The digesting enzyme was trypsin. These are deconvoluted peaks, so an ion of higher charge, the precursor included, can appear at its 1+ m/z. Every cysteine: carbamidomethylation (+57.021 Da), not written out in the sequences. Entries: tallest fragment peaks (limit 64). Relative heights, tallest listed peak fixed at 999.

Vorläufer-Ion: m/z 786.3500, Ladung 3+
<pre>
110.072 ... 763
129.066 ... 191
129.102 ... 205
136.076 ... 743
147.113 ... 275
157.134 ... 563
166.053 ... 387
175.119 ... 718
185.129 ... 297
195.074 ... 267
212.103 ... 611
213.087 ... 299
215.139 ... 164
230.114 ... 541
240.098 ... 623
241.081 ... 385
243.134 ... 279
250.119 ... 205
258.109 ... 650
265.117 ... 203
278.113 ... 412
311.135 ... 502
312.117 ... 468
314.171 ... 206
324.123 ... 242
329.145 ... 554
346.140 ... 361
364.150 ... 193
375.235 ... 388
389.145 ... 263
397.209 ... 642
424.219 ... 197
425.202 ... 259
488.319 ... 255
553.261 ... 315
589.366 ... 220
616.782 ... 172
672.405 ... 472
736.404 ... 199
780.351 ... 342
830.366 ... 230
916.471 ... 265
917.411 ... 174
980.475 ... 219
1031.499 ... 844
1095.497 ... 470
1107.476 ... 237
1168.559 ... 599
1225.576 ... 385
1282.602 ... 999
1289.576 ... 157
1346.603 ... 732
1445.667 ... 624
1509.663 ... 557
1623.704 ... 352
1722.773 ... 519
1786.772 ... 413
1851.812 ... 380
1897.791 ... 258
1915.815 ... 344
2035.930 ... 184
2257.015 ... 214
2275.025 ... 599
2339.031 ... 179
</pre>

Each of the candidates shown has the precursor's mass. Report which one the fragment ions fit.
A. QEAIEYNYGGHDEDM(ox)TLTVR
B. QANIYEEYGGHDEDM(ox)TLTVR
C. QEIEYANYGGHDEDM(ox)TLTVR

The peptide is QEAIEYNYGGHDEDM(ox)TLTVR (A).

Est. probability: 99%
Labelled peaks: 110.072 imm H, 136.076 imm Y, 157.134 internal AI-CO, 175.119 y1, 185.129 internal AI, 215.139 internal TL, 230.114 a2, 240.098 b2-H2O, 241.081 b2-NH3, 243.134 internal IE, 250.119 internal YN-CO, 258.109 b2, 278.113 internal YN, 311.135 b3-H2O, 312.117 b3-NH3, 314.171 internal EAI, 329.145 b3, 375.235 y3, 424.219 b4-H2O, 425.202 b4-NH3, 488.319 y4, 553.261 b5-H2O, 589.366 y5, 616.782 y10^2, 672.405 y6-CH4SO, 736.404 y6, 780.351 p-H2O^3, 830.366 b7-H2O, 916.471 y8-CH4SO, 980.475 y8, 1031.499 y9-CH4SO, 1095.497 y9, 1107.476 b10-H2O, 1168.559 y10-CH4SO, 1225.576 y11-CH4SO, 1282.602 y12-CH4SO, 1289.576 y11, 1346.603 y12, 1445.667 y13-CH4SO, 1509.663 y13, 1623.704 y14, 1722.773 y15-CH4SO, 1786.772 y15, 1851.812 y16-CH4SO, 1897.791 y16-H2O, 1915.815 y16, 2035.930 y18-CH4SO